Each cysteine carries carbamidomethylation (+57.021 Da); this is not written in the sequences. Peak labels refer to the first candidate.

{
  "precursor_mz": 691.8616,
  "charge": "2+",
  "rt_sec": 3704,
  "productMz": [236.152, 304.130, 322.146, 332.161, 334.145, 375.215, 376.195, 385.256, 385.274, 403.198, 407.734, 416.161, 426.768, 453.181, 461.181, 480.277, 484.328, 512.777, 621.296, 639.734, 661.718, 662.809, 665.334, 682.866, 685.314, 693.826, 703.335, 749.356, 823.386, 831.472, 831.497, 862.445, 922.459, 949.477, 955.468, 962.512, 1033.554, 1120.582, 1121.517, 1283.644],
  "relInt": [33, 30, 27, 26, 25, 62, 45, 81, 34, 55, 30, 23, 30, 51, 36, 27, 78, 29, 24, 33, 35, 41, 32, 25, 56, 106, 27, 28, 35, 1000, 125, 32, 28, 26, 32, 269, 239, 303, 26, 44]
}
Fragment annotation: y3 (385.256), y4 (484.328), y7 (831.472), y8 (962.512), y9 (1033.554), y10 (1120.582), y11 (1283.644), b3-H2O (332.161), b4-H2O (403.198), internal-YSAM (453.181)
Plausible peptides:
- VYSAMPSYVPIR (firm, 99%)
Modified residues: none; Calculated monoisotopic mass: 1381.7064 Da; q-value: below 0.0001; Protein: Complement component 5 (c5, A0A8C9XJE4); Residues: 496-507; Observed mass: 1381.709 Da

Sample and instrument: The digest was prepared with trypsin. Instrument used: timsTOF Pro.